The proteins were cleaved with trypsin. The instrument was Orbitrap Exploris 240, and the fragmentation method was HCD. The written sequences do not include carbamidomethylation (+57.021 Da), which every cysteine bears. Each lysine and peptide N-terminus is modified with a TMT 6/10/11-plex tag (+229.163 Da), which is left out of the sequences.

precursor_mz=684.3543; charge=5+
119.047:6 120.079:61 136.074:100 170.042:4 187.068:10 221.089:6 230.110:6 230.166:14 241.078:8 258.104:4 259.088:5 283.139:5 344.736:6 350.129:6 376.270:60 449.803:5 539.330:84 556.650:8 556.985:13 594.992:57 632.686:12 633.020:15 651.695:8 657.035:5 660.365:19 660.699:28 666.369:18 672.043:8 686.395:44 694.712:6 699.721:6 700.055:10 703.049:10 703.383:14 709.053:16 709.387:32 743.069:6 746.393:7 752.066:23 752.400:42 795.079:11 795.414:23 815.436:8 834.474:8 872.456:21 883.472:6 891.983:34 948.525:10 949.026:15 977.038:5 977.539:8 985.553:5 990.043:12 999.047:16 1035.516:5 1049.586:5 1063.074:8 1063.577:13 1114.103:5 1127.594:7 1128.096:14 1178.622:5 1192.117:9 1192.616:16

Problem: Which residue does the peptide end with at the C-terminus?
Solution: Lysine (K)

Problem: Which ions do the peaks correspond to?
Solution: 376.270 [y1]; 539.330 [y2]; 686.395 [y3]; 815.436 [y4]; 872.456 [y5]; 1035.516 [y6]; 344.736 [b2++]; 449.803 [b4++]; 834.474 [b10++]; 556.650 [b10+++]; 891.983 [b11++]; 594.992 [b11+++]; 948.525 [b12++]; 632.686 [b12+++]; 999.047 [b13++]; 666.369 [b13+++]; 1063.074 [b14++]; 709.053 [b14+++]; 1127.594 [b15++]; 752.066 [b15+++]; 1192.117 [b16++]; 795.079 [b16+++]; 883.472 [b11-NH3++]; 990.043 [b13-H2O++]; 187.068 [int(GE)]; 221.089 [int(YG)]; 230.110 [int(TQ)]; 241.078 [int(EE-H2O)]; 258.104 [int(QE)]; 259.088 [int(EE)]; 350.129 [int(EYG)]; 120.079 [imm. F]; 136.074 [imm. Y]; 230.166 [intact tag]; 556.985 [b10+++ 13C]; 633.020 [b12+++ 13C]; 709.387 [b14+++ 13C]; 752.400 [b15+++ 13C]; 795.414 [b16+++ 13C]; 949.026 [b12++ 13C]; 1063.577 [b14++ 13C]; 1128.096 [b15++ 13C]; 1192.616 [b16++ 13C]

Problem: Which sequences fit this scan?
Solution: TKPIWTRNPDDITQEEYGEFYK
Confidence: 0.99

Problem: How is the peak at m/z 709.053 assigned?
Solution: m/z 709.053 is due to b14+++, that is, the first 14 residues (TKPIWTRNPDDITQ), charge 3+.

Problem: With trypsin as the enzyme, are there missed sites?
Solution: Yes: after R7 (1 in all).